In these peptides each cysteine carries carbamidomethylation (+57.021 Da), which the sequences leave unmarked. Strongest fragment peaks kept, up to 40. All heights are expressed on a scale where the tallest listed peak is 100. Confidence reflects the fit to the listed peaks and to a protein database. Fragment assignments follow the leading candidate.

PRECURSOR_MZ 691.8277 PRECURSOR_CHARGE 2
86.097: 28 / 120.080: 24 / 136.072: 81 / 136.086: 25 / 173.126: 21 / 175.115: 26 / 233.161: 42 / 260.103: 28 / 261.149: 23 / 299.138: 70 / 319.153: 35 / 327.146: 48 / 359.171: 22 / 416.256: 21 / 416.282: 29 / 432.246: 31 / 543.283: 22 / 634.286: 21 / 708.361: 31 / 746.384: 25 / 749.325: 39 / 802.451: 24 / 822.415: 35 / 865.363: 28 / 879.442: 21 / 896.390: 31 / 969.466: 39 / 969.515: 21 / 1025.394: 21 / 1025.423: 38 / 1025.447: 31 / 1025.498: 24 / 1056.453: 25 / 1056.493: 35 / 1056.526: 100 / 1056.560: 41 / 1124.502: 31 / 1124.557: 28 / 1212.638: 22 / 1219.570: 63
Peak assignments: y1 at 175.115; y4 at 416.256; y6 at 708.361; y7 at 822.415; y8 at 969.466; y9 at 1056.526; y10 at 1219.570; a2 at 299.138; imm L/I at 86.097; imm F at 120.080; imm Y at 136.072
Suggested sequence: YYSFNYEGIAR
Certainty: firm, 99%
Not ruled out: none close
Modifications: none
Formula: C65H87N15O19
Monoisotopic mass: 1381.6303 Da
Error: +7.6 ppm
Intensity explained: 38%
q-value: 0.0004
Protein match: Ectonucleotide pyrophosphatase/phosphodiesterase family member 1 (ENPP1, P22413)
Residues: 466-476
Order not fixed by the main ion series: Y6-E7, G8-A10

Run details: Species of origin: Homo sapiens. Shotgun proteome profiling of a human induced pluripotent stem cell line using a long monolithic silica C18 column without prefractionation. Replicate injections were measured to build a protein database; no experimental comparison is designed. Experimental condition: material: induced pluripotent stem cells; strain: 32R1-P32. Protease for the digest: trypsin. Instrument = TripleTOF 5600.